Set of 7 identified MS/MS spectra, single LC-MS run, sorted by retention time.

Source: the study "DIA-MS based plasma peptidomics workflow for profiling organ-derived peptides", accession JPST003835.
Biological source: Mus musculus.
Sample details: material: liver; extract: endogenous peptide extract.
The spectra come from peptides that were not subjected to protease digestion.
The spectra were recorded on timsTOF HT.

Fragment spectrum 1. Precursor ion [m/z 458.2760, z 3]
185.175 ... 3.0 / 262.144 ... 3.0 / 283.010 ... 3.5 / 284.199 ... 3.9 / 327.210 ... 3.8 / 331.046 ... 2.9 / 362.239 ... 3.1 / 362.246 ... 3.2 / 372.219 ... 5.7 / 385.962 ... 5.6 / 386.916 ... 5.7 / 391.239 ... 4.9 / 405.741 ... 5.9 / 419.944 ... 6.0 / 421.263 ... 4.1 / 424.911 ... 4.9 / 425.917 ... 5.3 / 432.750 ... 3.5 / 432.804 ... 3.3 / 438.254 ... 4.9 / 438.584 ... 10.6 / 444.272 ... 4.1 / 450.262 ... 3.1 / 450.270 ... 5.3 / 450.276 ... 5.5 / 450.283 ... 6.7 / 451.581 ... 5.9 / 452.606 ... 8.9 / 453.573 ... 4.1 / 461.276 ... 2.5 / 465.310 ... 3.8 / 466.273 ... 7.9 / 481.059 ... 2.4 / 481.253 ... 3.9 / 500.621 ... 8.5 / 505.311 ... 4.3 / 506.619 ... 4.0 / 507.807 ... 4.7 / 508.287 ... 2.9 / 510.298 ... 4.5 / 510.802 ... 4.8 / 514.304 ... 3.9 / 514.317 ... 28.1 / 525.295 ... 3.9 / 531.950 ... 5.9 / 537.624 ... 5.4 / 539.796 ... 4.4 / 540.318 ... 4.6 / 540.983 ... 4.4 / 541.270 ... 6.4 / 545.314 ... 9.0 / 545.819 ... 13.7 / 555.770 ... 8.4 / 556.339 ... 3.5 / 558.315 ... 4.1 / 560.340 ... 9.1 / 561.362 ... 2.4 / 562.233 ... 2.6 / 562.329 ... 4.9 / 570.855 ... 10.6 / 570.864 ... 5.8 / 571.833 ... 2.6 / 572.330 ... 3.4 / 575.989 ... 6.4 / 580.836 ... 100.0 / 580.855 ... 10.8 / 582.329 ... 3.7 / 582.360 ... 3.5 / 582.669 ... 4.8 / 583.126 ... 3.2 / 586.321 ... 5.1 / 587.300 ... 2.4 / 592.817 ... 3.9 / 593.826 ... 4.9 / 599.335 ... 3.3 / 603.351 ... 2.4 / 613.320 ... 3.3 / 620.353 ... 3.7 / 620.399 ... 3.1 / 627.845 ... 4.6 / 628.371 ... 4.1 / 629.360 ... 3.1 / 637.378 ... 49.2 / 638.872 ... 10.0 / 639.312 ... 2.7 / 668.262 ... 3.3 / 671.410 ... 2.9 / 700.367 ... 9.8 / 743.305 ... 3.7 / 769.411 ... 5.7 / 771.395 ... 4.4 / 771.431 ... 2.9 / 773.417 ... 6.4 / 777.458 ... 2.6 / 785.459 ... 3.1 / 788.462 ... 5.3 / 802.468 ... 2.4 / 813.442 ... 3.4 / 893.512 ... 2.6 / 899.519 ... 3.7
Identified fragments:
* 262.144 = y_2
* 284.199 = b_3
* 372.219 = y_3-H2O
* 421.263 = b_8^2+
* 444.272 = y_8^2+
* 452.606 = precursor-NH3^3+
* 461.276 = y_4
* 514.304 = y_5-H2O
* 545.314 = y_10^2+
* 556.339 = b_11^2+
* 571.833 = y_11-H2O^2+
* 572.330 = y_11-NH3^2+
* 580.836 = y_11^2+
* 586.321 = y_6-NH3
* 603.351 = y_6
* 620.399 = b_12^2+
* 628.371 = y_12-H2O^2+
* 637.378 = y_12^2+
Peptide call: VLAAMRKAAAKKD
Conf.: secure

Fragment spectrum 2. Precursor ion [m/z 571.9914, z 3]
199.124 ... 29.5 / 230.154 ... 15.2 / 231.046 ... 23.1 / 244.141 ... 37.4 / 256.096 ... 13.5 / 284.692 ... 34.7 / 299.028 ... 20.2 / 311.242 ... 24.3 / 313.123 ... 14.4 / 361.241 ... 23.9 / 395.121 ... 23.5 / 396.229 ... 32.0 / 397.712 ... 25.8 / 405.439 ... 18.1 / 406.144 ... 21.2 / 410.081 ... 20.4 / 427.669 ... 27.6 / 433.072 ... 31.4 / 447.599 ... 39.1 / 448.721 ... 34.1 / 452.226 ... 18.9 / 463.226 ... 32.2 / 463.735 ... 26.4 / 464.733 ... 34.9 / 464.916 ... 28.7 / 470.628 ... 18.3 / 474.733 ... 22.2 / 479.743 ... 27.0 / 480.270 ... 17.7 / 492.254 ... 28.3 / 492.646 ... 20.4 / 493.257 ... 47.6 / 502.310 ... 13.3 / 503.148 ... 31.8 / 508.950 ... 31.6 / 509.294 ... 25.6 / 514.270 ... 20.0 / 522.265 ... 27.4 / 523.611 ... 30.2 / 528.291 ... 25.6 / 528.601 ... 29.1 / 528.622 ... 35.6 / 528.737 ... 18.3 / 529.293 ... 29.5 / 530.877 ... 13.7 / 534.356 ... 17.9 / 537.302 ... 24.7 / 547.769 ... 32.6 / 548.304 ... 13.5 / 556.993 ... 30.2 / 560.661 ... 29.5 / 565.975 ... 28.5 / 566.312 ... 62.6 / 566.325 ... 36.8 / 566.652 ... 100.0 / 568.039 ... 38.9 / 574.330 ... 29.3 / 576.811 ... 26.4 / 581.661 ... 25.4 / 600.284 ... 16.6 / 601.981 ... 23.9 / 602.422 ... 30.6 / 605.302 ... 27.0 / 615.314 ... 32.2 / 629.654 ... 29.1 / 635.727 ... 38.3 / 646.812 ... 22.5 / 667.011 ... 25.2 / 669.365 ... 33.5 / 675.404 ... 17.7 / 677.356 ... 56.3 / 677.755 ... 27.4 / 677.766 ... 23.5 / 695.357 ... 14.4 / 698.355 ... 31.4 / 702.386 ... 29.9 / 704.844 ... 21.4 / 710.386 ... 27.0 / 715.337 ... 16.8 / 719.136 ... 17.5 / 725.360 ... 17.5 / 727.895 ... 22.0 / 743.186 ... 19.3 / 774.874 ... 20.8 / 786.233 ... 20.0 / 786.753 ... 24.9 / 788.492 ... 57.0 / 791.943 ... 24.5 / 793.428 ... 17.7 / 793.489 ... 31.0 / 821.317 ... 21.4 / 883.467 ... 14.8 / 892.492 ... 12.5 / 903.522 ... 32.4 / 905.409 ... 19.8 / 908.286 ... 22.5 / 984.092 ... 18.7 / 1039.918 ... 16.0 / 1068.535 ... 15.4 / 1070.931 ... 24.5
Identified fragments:
* 244.141 = b_2
* 361.241 = y_3
* 397.712 = b_7-NH3^2+
* 463.735 = b_8^2+
* 492.254 = b_9^2+
* 547.769 = b_10-H2O^2+
* 565.975 = precursor-H2O^3+
* 566.312 = precursor-NH3^3+
* 602.422 = y_5
* 677.356 = b_12^2+
* 727.895 = b_13^2+
* 788.492 = y_7
* 791.943 = b_14^2+
* 793.428 = b_7-H2O
* 903.522 = y_8
Peptide call: RSPKVENDGELKTKL
Conf.: secure

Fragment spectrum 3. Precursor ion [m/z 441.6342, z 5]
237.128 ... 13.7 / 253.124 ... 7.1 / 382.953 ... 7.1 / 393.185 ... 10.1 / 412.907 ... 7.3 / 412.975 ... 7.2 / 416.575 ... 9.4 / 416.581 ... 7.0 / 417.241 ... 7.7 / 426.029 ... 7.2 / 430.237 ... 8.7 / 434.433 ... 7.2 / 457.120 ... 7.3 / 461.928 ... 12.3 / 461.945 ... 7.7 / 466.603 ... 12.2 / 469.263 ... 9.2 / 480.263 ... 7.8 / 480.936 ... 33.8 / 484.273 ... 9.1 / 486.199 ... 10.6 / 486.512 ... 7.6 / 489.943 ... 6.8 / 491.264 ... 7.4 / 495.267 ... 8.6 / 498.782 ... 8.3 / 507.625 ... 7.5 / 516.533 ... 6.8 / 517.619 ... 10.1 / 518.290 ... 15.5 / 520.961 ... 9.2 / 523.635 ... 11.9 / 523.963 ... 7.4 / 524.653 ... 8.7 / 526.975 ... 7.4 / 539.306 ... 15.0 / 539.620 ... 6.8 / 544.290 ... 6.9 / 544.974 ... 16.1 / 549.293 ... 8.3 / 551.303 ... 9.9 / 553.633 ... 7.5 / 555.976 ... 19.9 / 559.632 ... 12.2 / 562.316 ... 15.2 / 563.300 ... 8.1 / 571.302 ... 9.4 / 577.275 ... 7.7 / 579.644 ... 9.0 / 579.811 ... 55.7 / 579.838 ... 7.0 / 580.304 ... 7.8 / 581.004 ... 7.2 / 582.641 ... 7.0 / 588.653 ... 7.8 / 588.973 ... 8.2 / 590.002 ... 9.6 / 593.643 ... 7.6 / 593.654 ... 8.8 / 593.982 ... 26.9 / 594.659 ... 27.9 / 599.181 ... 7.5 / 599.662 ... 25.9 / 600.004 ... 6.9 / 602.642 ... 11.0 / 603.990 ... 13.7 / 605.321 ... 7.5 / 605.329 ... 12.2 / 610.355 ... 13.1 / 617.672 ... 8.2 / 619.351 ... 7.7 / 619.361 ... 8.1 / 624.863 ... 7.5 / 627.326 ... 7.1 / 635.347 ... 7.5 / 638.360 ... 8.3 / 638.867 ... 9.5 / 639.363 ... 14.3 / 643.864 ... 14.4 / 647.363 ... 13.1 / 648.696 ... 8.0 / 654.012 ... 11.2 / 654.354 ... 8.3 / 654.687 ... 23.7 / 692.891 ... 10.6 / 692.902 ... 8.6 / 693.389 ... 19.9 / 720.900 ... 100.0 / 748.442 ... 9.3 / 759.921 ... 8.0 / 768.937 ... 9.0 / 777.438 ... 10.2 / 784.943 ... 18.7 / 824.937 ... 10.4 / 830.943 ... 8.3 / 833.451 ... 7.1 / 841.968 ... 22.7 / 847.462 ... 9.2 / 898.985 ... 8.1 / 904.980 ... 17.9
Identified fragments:
* 461.928 = y_11^3+
* 480.936 = y_12^3+
* 523.635 = y_13^3+
* 563.300 = y_4
* 571.302 = y_9-NH3^2+
* 579.811 = y_9^2+
* 599.662 = y_15^3+
* 635.347 = y_10-NH3^2+
* 643.864 = y_10^2+
* 654.012 = y_16^3+
* 720.900 = y_12^2+
* 784.943 = y_13^2+
* 833.451 = y_14-NH3^2+
* 841.968 = y_14^2+
* 898.985 = y_15^2+
Peptide call: [+42.0106]-TTYNNKGPKPERGRFLHF
Conf.: secure

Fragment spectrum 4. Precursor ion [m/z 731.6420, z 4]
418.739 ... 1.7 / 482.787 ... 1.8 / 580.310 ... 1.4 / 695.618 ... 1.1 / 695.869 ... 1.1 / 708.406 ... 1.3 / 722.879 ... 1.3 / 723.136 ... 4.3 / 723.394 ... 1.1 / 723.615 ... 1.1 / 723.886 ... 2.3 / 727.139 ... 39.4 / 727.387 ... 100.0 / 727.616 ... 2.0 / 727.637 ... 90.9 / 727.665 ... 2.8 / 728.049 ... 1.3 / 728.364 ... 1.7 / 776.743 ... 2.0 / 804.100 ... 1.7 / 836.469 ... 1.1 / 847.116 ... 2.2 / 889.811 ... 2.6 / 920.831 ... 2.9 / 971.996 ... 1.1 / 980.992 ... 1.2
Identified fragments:
* 418.739 = y_7^2+
* 482.787 = y_8^2+
* 580.310 = y_5
* 708.406 = y_6
* 727.139 = precursor-H2O^4+
* 727.387 = precursor-NH3^4+
* 727.637 = precursor-NH3^4+ M+1
* 804.100 = y_20^3+
* 836.469 = y_7
* 847.116 = y_21^3+
* 889.811 = y_22^3+
* 971.996 = b_16-NH3^2+
Peptide call: QQKEATTEQQLRELFEKQKFKSAQ
Conf.: probable

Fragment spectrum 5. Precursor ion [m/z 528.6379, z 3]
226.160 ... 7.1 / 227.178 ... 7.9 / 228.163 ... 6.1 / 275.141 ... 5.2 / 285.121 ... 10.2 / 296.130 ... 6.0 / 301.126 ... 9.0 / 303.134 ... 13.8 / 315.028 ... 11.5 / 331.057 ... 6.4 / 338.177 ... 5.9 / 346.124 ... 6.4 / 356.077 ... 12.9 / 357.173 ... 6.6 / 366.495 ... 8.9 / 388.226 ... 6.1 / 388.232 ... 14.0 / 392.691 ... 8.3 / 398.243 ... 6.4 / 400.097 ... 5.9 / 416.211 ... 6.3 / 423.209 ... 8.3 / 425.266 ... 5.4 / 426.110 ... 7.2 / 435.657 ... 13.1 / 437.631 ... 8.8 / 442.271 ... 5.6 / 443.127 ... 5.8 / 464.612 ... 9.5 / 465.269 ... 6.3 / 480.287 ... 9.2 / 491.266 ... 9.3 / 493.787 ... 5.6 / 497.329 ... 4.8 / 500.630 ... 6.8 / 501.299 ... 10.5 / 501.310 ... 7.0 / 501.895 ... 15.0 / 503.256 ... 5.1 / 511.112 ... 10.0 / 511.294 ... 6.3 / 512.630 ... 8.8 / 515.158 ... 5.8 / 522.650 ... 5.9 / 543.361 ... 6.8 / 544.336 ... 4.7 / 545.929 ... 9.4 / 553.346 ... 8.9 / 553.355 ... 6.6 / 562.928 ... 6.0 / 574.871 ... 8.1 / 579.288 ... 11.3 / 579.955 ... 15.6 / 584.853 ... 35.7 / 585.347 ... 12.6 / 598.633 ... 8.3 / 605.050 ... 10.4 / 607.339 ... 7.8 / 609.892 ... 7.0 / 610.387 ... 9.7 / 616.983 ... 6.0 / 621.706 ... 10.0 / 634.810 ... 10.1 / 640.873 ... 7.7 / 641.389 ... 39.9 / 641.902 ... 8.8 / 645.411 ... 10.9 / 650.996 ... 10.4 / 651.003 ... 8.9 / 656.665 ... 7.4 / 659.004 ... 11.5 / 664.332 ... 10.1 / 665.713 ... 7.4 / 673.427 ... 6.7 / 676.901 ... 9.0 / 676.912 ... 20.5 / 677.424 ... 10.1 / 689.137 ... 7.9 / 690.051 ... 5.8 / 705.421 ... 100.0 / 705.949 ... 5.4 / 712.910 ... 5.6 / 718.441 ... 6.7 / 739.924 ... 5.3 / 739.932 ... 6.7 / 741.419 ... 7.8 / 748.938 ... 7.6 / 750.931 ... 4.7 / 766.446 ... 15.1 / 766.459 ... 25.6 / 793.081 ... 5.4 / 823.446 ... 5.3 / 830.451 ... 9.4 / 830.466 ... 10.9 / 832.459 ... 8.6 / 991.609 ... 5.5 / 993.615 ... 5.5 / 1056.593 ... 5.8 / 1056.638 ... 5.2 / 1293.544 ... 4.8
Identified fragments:
* 227.178 = y_2-H2O
* 285.121 = b_4-H2O
* 303.134 = b_4
* 416.211 = b_5
* 511.294 = b_6-H2O
* 584.853 = y_10^2+
* 641.389 = y_11^2+
* 673.427 = y_13-CH4SO^2+
* 676.912 = y_12^2+
* 705.421 = y_13^2+
* 739.932 = y_14-H2O^2+
* 748.938 = y_14^2+
* 766.459 = y_7-CH4SO
* 830.451 = y_7
* 991.609 = y_9-CH4SO
Peptide call: SSGALLPKPQM[+15.9949]RGLL
Conf.: probable

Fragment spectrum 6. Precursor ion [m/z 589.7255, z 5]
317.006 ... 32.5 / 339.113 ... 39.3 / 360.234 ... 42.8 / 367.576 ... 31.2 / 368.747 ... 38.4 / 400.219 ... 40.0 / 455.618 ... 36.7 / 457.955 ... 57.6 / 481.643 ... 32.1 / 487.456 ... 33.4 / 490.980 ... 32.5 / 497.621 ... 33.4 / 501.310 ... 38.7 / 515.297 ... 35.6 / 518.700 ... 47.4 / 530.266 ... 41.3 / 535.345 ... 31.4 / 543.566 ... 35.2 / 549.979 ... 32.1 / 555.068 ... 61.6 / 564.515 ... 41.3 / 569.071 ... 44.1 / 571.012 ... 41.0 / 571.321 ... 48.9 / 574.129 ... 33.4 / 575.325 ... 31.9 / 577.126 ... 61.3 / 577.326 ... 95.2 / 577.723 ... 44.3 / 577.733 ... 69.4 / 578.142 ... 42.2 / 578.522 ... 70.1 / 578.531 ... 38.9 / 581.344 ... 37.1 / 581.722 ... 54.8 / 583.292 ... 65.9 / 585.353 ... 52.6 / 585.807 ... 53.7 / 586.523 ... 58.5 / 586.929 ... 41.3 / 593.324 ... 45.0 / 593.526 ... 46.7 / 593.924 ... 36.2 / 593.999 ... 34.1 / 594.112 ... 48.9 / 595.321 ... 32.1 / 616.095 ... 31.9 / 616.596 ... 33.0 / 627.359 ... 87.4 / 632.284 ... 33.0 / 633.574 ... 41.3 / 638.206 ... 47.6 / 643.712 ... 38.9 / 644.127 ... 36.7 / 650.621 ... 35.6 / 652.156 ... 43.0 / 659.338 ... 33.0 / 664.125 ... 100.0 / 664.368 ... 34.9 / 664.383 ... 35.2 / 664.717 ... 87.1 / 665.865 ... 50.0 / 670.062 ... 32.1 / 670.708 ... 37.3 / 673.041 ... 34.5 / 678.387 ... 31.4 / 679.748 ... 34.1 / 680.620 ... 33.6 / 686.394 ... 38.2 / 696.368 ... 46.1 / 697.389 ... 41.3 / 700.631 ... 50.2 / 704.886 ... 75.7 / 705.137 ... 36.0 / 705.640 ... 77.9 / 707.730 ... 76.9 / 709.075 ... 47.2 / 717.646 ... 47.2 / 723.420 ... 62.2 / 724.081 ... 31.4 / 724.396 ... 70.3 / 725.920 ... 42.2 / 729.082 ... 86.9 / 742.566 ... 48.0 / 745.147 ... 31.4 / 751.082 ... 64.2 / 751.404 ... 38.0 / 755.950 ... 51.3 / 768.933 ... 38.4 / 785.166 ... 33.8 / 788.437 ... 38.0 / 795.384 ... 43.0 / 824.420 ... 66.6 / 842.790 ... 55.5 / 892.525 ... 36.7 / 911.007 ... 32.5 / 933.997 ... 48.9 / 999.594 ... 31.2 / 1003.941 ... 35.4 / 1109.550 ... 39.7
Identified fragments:
* 583.292 = b_5
* 664.717 = y_15^3+
* 696.368 = b_6
* 704.886 = b_11^2+
* 707.730 = y_16^3+
* 768.933 = b_12^2+
* 824.420 = b_7
Peptide call: GAYKYIQELWRKKQSDVM[+15.9949]RFLLR
Conf.: probable

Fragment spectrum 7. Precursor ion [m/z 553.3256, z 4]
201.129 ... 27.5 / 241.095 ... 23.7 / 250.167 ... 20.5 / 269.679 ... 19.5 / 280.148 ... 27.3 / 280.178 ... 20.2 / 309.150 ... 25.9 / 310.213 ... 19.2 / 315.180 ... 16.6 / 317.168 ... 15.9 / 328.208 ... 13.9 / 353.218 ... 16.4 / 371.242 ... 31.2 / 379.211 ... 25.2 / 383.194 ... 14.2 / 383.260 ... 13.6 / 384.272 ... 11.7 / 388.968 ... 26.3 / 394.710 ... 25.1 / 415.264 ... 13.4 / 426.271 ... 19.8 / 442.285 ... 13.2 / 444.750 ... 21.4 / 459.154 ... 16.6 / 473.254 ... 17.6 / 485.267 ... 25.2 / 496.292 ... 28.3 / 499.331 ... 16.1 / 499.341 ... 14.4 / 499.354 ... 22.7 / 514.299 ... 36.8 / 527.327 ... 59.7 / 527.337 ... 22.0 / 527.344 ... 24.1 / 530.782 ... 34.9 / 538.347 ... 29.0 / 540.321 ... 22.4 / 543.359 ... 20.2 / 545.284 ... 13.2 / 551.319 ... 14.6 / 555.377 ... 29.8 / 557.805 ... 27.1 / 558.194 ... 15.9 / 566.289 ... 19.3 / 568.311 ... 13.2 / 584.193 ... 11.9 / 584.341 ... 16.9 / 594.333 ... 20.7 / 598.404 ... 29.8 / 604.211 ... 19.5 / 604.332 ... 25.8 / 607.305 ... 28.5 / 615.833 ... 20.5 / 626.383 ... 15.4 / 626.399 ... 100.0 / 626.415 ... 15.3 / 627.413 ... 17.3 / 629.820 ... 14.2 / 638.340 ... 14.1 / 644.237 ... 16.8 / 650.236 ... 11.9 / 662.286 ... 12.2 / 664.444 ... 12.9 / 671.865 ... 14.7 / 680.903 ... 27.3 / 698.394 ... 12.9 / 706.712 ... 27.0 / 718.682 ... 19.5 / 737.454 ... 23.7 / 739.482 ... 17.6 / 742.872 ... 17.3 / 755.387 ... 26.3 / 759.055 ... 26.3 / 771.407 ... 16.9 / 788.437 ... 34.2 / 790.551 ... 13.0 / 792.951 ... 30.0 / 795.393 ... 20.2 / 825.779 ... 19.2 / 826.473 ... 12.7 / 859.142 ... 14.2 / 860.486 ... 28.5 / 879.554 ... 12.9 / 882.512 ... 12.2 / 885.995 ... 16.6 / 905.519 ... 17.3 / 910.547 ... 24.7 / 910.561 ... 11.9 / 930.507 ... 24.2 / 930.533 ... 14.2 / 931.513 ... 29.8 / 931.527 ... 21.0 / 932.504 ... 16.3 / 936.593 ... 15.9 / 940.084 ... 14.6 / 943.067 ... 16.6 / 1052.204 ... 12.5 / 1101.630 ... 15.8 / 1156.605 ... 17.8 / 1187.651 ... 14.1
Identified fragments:
* 269.679 = y_4^2+
* 315.180 = b_3
* 527.327 = b_5
* 538.347 = y_4
* 584.341 = b_13^2+
* 594.333 = y_11^2+
* 598.404 = a_6
* 626.399 = b_6
* 739.482 = b_7
* 771.407 = y_6-NH3
* 788.437 = y_6
* 792.951 = y_16^2+
* 905.519 = b_19^2+
* 910.547 = b_10
* 930.507 = y_8
* 1187.651 = y_11
Peptide call: GRTVIVLGGGISGLAASYHLIR
Conf.: secure